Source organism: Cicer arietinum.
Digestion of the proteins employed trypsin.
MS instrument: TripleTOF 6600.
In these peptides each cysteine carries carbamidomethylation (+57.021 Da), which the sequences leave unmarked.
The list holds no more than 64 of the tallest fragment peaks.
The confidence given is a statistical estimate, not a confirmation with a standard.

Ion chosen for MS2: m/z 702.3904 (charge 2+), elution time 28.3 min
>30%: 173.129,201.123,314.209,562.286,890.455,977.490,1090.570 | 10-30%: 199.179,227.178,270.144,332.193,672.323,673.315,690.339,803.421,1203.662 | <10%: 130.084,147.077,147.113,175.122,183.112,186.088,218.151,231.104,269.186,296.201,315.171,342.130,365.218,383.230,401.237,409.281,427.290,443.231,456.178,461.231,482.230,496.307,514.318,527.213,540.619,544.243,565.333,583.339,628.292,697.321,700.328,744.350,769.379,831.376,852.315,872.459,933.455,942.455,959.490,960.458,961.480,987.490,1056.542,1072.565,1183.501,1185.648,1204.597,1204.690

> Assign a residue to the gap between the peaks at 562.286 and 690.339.
The gap is 128.053, which matches glutamine (Q), residue mass 128.059.

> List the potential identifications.
SLLLSSIQTENAK
How sure: firm

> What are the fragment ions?
* 130.084 = y1-17
* 147.113 = y1
* 173.129 = a2
* 183.112 = b2-18
* 186.088 = internal NA
* 201.123 = b2
* 218.151 = y2
* 296.201 = b3-18
* 314.209 = b3
* 315.171 = y3-17
* 332.193 = y3
* 401.237 = internal LLSS
* 409.281 = b4-18
* 427.290 = b4
* 443.231 = y4-18
* 461.231 = y4
* 496.307 = b5-18
* 514.318 = b5
* 562.286 = y5
* 583.339 = b6-18
* 672.323 = y6-18
* 673.315 = y6-17
* 690.339 = y6
* 803.421 = y7
* 872.459 = y8-18
* 890.455 = y8
* 959.490 = y9-18
* 960.458 = y9-17
* 977.490 = y9
* 1072.565 = y10-18
* 1090.570 = y10
* 1185.648 = y11-18
* 1203.662 = y11

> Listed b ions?
b2, b3, b4 and b5.

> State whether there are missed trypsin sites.
Missed cleavages: none.

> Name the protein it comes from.
Importin-5 (LOC101503642, A0A1S2YG50), residues 106 to 118.